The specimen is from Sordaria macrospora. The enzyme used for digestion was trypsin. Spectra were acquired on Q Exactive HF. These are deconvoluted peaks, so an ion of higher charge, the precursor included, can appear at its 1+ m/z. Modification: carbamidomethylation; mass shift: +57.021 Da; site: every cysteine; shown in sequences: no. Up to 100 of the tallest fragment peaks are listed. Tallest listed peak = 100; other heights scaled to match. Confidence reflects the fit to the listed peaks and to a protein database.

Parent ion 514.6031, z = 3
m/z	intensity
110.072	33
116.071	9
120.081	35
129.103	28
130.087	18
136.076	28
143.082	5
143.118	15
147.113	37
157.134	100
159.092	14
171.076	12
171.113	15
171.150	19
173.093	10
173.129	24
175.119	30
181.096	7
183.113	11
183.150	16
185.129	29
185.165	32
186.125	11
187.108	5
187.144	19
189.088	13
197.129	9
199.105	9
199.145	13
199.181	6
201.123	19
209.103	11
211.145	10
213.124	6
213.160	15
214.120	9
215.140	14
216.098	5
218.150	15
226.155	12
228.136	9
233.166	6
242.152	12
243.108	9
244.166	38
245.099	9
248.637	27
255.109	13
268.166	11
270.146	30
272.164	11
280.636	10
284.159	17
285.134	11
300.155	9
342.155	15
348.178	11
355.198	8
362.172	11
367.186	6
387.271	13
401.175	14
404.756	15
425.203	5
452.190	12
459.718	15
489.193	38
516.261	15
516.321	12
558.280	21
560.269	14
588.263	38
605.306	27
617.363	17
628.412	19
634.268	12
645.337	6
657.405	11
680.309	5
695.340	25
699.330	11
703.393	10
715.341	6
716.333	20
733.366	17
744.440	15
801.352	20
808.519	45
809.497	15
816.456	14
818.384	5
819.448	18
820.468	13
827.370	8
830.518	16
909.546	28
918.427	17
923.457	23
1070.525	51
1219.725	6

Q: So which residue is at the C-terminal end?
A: Lysine, symbol K.

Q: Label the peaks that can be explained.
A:
- 110.07: immonium H
- 120.08: immonium F
- 129.10: y1-H2O
- 130.09: y1-NH3
- 147.11: y1
- 157.13: a2
- 185.13: b2
- 187.11: y3++
- 226.16: y2-H2O
- 244.17: y2
- 272.16: b3
- 348.18: y6++
- 355.20: b4-H2O
- 362.17: internal-VFD
- 452.19: internal-HANE
- 558.28: y5
- 695.34: y6
- 923.46: y8
- 1070.53: y9

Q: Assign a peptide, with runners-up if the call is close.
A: AISTVFDIHANEPK
Estimated confidence: 0.99
Competing matches: none in contention